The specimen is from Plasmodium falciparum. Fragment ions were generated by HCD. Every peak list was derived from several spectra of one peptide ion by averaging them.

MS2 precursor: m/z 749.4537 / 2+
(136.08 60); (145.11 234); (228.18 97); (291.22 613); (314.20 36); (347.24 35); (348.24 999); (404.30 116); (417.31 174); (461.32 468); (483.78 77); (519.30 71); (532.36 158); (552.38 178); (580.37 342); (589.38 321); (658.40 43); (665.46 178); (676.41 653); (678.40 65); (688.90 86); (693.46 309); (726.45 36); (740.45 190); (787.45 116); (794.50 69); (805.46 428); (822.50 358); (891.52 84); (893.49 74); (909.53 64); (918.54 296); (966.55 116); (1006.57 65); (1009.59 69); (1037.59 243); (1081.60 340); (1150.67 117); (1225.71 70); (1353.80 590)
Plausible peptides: {"(itraq4)-K(itraq4)YIESGALGK(itraq4)": "99%"}
Elemental formula: C60[13C]9H116N15[15N]3O18; Bonds covered: 9 of 9
Identified fragments: 348.24 -> y_2; 676.41 -> y_6; 291.22 -> y_1; 461.32 -> y_3; 805.46 -> y_7; 822.50 -> b_4; 580.37 -> b_2; 1081.60 -> y_9; 589.38 -> y_5; 693.46 -> b_3; 918.54 -> y_8; 1037.59 -> b_7; 145.11 -> tag ion; 740.45 -> precursor-H2O++; 552.38 -> a_2; 665.46 -> a_3; 417.31 -> b_1; 532.36 -> y_4; 1150.67 -> b_8; 966.55 -> b_6; 787.45 -> y_7-H2O; 891.52 -> b_5-H2O; 483.78 -> b_6++; 519.30 -> b_7++; 794.50 -> a_4; 1009.59 -> a_7; 909.53 -> b_5; 136.08 -> imm(Y); 658.40 -> y_6-H2O